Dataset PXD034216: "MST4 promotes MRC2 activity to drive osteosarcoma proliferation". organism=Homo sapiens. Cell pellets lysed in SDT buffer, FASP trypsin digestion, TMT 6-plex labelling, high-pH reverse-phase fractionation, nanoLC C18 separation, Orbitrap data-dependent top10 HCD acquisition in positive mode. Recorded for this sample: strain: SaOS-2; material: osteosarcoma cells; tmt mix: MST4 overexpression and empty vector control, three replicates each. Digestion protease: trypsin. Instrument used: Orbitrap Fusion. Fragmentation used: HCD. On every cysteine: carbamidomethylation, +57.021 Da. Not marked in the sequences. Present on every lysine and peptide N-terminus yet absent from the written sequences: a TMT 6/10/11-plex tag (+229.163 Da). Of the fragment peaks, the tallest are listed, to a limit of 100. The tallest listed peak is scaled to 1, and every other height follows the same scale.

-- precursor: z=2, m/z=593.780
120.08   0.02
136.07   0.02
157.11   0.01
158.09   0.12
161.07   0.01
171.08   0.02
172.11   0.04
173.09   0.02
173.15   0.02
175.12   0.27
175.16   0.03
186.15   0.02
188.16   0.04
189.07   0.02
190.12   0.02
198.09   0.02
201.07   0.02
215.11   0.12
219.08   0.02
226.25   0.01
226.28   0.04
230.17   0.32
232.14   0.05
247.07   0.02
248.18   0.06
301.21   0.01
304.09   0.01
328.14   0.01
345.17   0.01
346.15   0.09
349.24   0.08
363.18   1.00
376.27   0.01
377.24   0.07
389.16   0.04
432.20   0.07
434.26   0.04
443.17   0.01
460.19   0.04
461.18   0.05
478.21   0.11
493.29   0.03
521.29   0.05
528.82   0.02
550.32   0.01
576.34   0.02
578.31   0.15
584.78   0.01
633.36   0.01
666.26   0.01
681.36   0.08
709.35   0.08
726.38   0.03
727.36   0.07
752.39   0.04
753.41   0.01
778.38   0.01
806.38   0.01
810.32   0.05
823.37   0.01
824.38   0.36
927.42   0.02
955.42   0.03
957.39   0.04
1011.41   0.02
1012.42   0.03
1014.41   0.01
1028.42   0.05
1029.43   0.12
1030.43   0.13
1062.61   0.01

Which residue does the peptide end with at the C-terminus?
Arginine, R.

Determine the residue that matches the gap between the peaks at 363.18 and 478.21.
A difference of 115.03 is observed; it matches asparagine (N) with deamidation, residue mass 115.03.

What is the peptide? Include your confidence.
FGSGMN[Deamidated]MGR (0.99)

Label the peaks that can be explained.
363.18 = y3+, 824.38 = b6+, 230.17 = tag ion, 175.12 = y1+, 578.31 = b4+, 215.11 = y2-NH3+, 158.09 = y1-NH3+, 478.21 = y4+, 346.15 = y3-NH3+, 681.36 = a5+, 709.35 = b5+, 349.24 = a1+, 377.24 = b1+, 461.18 = y4-NH3+, 232.14 = y2+, 521.29 = b3+, 810.32 = y8+, 434.26 = b2+, 460.19 = y4-H2O+, 493.29 = a3+, 955.42 = b7+, 189.07 = internal-GM, 219.08 = internal-MN[Deamidated]-CO, 120.08 = imm F, 247.07 = internal-MN[Deamidated], 927.42 = a7+, 550.32 = a4+, 304.09 = internal-GMN[Deamidated], 584.78 = prec-H2O++, 157.11 = y1-H2O+, 161.07 = internal-GM-CO, 345.17 = y3-H2O+